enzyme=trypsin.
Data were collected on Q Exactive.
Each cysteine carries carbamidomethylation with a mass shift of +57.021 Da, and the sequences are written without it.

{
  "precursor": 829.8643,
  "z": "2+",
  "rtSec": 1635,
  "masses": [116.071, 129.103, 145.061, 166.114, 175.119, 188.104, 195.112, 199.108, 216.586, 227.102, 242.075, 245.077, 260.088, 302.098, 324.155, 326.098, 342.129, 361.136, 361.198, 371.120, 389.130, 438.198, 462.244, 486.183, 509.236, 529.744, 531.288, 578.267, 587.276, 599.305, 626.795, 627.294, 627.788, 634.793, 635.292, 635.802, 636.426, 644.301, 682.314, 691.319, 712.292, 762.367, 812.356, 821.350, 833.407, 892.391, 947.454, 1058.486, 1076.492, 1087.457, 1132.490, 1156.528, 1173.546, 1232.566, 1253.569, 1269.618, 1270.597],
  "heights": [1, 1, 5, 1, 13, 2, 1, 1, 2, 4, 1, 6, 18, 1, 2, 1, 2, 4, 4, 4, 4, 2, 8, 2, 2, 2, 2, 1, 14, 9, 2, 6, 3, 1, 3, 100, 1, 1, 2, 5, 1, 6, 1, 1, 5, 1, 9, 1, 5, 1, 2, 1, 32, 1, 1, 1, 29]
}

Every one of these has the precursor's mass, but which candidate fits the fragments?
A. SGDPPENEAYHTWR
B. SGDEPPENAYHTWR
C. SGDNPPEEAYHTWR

The answer is B. b and y ions that find a matching peak: 9 for A, 16 for B and 8 for C.

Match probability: 0.99
Fragment assignments:
145.06 b2
175.12 y1
195.11 int(PP)
199.11 int(EP-CO)
227.10 int(EP)
242.08 b3-H2O
245.08 int(DE)
260.09 b3
302.10 int(GDE)
324.16 int(EPP)
342.13 int(DEP)
361.14 a4
361.20 y2
371.12 b4-H2O
389.13 b4
438.20 int(PPEN)
462.24 y3
486.18 b5
509.24 int(PPENA)
529.74 y8-H2O^2+
578.27 y9-H2O^2+
587.28 y9^2+
599.31 y4
626.80 y10-H2O^2+
627.29 y10-NH3^2+
635.80 y10^2+
691.32 y11-H2O^2+
762.37 y5
821.35 prec-NH3^2+
833.41 y6
947.45 y7
1058.49 y8-H2O
1076.49 y8
1156.53 y9-NH3
1173.55 y9
1253.57 y10-NH3
1270.60 y10